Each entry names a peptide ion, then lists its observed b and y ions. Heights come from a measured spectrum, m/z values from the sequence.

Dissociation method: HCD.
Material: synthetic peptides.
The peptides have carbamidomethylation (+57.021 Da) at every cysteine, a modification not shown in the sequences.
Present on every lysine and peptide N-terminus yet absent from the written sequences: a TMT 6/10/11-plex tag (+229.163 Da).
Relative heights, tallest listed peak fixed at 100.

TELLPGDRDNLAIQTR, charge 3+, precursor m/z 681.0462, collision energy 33
955.5298 : 20 (b7); 930.5003 : 22 (y8); 883.4859 : 35 (b14++); 855.9603 : 19 (y15++); 819.4567 : 52 (b13++);
815.4734 : 32 (y7); 791.4390 : 44 (y14++); 762.9146 : 74 (b12++); 734.8970 : 14 (y13++); 727.3961 : 30 (b11++);
701.4304 : 14 (y6); 686.4286 : 71 (b4); 678.3549 : 40 (y12++); 670.8540 : 23 (b10++); 613.8326 : 36 (b9++);
588.3464 : 27 (y5); 573.3445 : 63 (b3); 556.3191 : 14 (b8++); 543.8044 : 100 (y9++); 517.3093 : 11 (y4);
460.2605 : 38 (b2); 404.2252 : 7 (y3); 331.2179 : 12 (b1); 175.1190 : 40 (y1)

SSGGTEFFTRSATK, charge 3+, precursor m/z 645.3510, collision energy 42
1143.5520 : 3 (b9); 1042.5043 : 7 (b8); 895.4359 : 33 (b7); 809.4254 : 10 (y13++); 779.8886 : 5 (b13++);
765.9093 : 7 (y12++); 748.3675 : 100 (b6); 729.3647 : 3 (b12++); 658.3640 : 2 (y9++); 650.3302 : 6 (b10++);
635.3926 : 61 (y4); 619.3249 : 39 (b5); 593.8427 : 19 (y8++); 548.3605 : 32 (y3); 520.3085 : 6 (y7++);
518.2772 : 27 (b4); 477.3234 : 39 (y2); 461.2557 : 14 (b3); 446.7743 : 8 (y6++); 404.2343 : 15 (b2);
396.2505 : 7 (y5++); 376.2757 : 63 (y1); 318.1999 : 4 (y4++); 317.2022 : 38 (b1)

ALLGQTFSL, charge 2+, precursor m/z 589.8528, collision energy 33
1047.6036 : 5 (b8); 960.5716 : 25 (b7); 813.5032 : 100 (b6); 712.4555 : 95 (b5); 584.3969 : 40 (b4);
527.3754 : 69 (b3); 414.2914 : 27 (b2); 366.2024 : 8 (y3); 301.2073 : 16 (b1); 219.1339 : 84 (y2);
132.1019 : 16 (y1)

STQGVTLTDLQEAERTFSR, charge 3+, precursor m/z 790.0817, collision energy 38
1236.6332 : 4 (y10); 1132.6047 : 24 (b9); 1097.5631 : 11 (b18++); 1054.0471 : 1 (b17++); 1026.5215 : 8 (y18++);
1017.5778 : 4 (b8); 975.9976 : 5 (y17++); 929.9890 : 3 (b15++); 916.5301 : 9 (b7); 911.9683 : 8 (y16++);
883.4576 : 3 (y15++); 866.4479 : 3 (y7); 833.9234 : 5 (y14++); 803.4460 : 30 (b6); 783.3995 : 4 (y13++);
726.8575 : 4 (y12++); 702.3984 : 36 (b5); 676.3337 : 5 (y11++); 666.3682 : 5 (y5); 618.8202 : 100 (y10++);
603.3300 : 28 (b4); 562.2782 : 3 (y9++); 546.3085 : 14 (b3); 510.2671 : 13 (y4); 498.2489 : 7 (y8++);
433.7276 : 22 (y7++); 418.2499 : 10 (b2); 409.2194 : 6 (y3); 333.6877 : 23 (y5++); 317.2022 : 16 (b1);
262.1510 : 5 (y2); 175.1190 : 33 (y1)

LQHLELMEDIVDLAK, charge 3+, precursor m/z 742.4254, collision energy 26
1451.7766 : 1 (b10); 1338.6925 : 2 (b9); 1262.6864 : 2 (y9); 1131.6459 : 4 (y8); 1094.6229 : 2 (b7);
1002.6033 : 5 (y7); 963.5825 : 3 (b6); 925.5002 : 5 (b14++); 889.9816 : 9 (b13++); 887.5764 : 4 (y6);
850.4984 : 3 (b5); 833.4396 : 55 (b12++); 775.9261 : 17 (b11++); 774.4922 : 30 (y5); 726.3919 : 43 (b10++);
721.4558 : 2 (b4); 675.4238 : 39 (y4); 669.8499 : 100 (b9++); 612.3364 : 13 (b8++); 608.3718 : 2 (b3);
560.3969 : 15 (y3); 547.8151 : 7 (b7++); 482.2949 : 16 (b6++); 447.3128 : 33 (y2); 425.7528 : 8 (b5++);
376.2757 : 20 (y1); 361.2315 : 1 (b4++)